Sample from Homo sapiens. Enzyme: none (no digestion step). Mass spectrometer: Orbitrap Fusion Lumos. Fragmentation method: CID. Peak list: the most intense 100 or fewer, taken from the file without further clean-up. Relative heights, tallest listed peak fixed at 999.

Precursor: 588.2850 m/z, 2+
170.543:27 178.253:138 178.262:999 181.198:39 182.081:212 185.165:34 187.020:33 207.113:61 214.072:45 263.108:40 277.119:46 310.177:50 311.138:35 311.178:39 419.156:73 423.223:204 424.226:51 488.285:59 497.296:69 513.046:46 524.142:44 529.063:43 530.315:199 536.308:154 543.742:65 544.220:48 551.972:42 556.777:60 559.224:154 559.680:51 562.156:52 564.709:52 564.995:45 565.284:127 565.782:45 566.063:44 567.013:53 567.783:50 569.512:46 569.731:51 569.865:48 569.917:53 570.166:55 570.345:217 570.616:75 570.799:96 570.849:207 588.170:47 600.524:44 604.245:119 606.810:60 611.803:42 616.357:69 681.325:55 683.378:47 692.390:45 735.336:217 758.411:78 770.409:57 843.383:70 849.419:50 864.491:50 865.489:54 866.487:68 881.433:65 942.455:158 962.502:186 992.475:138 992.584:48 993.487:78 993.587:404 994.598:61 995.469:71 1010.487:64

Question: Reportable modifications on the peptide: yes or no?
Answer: No, none.

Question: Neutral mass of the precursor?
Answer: Evaluating 2 × (m/z − 1.00728) gives 1174.555 Da.

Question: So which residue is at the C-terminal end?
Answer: F = phenylalanine.

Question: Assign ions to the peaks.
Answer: y3 +KEF (423.223) | y4 +L (536.308) | y5 +F (683.378) | y6 +S (770.409) | b7 (881.433) | b8 +E (1010.487) | y2-H2O (277.119) | b6-H2O (735.336) | b8-H2O (992.475) | y3 iso1 (424.226)

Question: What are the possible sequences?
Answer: EEFSFLKEF 0.99

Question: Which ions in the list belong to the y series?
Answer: y3, y4, y5 and y6.

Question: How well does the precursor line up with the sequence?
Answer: From the calculated m/z, 588.2846, an error of +0.7 ppm follows.